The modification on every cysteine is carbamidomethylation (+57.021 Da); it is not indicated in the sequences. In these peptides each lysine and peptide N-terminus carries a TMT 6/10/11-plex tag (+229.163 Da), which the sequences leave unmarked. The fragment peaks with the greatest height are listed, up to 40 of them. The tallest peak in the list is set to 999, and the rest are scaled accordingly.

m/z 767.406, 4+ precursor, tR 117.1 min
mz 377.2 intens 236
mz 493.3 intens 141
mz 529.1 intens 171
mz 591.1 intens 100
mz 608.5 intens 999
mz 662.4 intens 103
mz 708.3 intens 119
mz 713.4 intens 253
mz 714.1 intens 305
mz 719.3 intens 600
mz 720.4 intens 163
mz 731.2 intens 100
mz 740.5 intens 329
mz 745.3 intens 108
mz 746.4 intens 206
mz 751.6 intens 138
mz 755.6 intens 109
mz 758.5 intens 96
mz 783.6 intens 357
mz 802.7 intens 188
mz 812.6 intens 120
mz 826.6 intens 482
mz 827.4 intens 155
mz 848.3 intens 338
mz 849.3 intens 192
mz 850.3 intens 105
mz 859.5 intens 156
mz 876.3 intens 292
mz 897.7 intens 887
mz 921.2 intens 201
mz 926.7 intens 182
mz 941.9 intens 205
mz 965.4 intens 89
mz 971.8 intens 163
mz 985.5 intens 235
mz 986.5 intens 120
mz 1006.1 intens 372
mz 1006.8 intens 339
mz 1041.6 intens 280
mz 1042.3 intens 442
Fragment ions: y(3) +AMR 377.2; y(5) +VD 591.1; y(6) +A 662.4; y(7) +G 719.3; y(8) +E 848.3; y(9) +H 985.5; y(9)++ 493.3; y(13)++ 708.3; y(17)++ 926.7; b(5) 745.3; b(7)++ +LK 608.5; b(9)++ +PL 713.4; b(11)++ +PE 826.6; b(12)++ +V 876.3; b(14)++ +ME 1006.1; b(15)++ +A 1041.6; b(16)+++ +H 740.5; b(17)+++ +E 783.6; b(18)+++ +G 802.7; b(21)+++ +AVD 897.7; y(7) isotope 720.4; y(8) isotope 849.3; y(9) isotope 986.5
Shortlist:
- DAISELKPLPEVMEAHEGAVDAMR | high
Modified residues: only the fixed ones | Explained intensity: 70% | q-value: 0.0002 | Protein: Uncharacterized protein (PAPYR_3739, A0ABQ8URN8) | Species: Paratrimastix pyriformis | Neutral mass: 3065.595 Da | Order not shown by the fragments: D1-E5, L6-K7, P8-L9, P10-E11, M13-E14, V20-D21, A22-R24

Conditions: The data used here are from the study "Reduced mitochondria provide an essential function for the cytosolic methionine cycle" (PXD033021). This one is from Paratrimastix pyriformis. Experimental condition: material: cells; tmt channels: differential centrifugation subcellular fractions (LOPIT). Proteins were subjected to digestion with trypsin. Fragmentation: CID; instrument: Orbitrap Fusion. Fragments were measured at unit resolution, so match them within 0.5 m/z.